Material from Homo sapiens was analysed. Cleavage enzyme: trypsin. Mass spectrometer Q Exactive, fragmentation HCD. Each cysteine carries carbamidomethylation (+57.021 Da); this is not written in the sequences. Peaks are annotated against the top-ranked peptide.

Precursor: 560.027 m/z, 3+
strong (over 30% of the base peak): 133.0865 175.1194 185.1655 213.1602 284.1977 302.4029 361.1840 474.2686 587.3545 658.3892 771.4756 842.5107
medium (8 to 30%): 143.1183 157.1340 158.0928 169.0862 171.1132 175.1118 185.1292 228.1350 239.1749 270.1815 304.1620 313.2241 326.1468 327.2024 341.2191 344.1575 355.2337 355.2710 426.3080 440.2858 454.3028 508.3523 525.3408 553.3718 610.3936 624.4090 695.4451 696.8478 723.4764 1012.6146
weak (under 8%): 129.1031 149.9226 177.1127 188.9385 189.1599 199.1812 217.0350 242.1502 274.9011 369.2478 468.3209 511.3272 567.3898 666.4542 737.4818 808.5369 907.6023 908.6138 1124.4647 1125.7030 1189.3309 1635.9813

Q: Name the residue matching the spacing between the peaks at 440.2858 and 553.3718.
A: The observed gap, 113.0860, agrees with the residue mass of leucine or isoleucine (L/I), 113.0841.

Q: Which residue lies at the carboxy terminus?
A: The residue is arginine (R).

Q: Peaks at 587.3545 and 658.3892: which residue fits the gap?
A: Delta = 71.0347; match: alanine (A) (residue mass 71.0371).

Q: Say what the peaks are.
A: y3 (361.18), a2 (185.17), y4 (474.27), y6 (658.39), y5 (587.35), b2 (213.16), y7 (771.48), y1 (175.12), b3 (284.20), y8 (842.51), internal AVGL (341.22), internal IA (185.13), internal IA-CO (157.13), internal VA-CO (143.12), b8 (723.48), y10 (1012.61), internal VA (171.11), b6 (553.37), internal AVG (228.14), y2 (304.16), internal LGIA (355.23), y3-NH3 (344.16), b5 (440.29), y1-NH3 (158.09), internal VAVG (327.20), internal VAV (270.18), internal IALA (369.25), internal GIA (242.15), b10 isotope (908.61), y11 (1125.70), b10 (907.60), b7 (666.45)

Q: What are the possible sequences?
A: LVAVGLLGIALALLGER 99%

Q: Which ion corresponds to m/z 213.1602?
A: m/z 213.1602: b2, the first 2 residues (LV), charge 1+.

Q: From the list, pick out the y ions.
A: y1, y2, y3, y4, y5, y6, y7, y8, y10 and y11.

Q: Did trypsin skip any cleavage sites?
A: It has none.